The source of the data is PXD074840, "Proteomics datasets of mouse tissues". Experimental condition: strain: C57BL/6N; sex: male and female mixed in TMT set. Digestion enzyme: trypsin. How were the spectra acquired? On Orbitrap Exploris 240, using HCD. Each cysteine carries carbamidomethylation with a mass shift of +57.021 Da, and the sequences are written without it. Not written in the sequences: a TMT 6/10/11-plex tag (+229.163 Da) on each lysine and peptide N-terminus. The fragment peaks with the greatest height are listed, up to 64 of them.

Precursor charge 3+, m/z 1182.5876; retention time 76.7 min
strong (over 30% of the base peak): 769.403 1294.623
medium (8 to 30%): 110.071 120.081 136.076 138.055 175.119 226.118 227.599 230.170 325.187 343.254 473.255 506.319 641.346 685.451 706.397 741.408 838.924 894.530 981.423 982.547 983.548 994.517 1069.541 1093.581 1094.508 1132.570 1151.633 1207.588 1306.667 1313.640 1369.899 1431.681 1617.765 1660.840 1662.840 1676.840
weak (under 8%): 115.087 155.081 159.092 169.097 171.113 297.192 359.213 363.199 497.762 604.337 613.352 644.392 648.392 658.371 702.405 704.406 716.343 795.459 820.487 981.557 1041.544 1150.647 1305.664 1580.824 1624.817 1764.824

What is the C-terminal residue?
R, that is, arginine.

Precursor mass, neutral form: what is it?
3544.741 Da. Working: subtract the proton mass 1.00728 from the m/z, then multiply by 3.

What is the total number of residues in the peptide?
It contains 31 residues.

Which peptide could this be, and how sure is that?
ENPAQPGAVTGSATVTAFWHSLLGCCQLTSR 0.99

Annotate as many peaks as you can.
110.071: imm H
120.081: imm F
155.081: internal PG
159.092: imm W
169.097: internal PA
171.113: internal AV
175.119: y1
226.118: internal QP
230.170: whole tag
325.187: internal PGAV
359.213: b1
363.199: y3
473.255: b2
604.337: y5
613.352: a4
641.346: b4
716.343: y12^2
741.408: a5
769.403: b5
981.423: y8
994.517: b8
1093.581: b9
1094.508: y9
1207.588: y10
1294.623: y11
1431.681: y12
1617.765: y13
1764.824: y14

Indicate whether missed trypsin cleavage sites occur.
None were missed.

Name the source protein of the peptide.
Aspartate dehydrogenase domain-containing protein (Aspdh, Q9DCQ2), residues 251 to 281.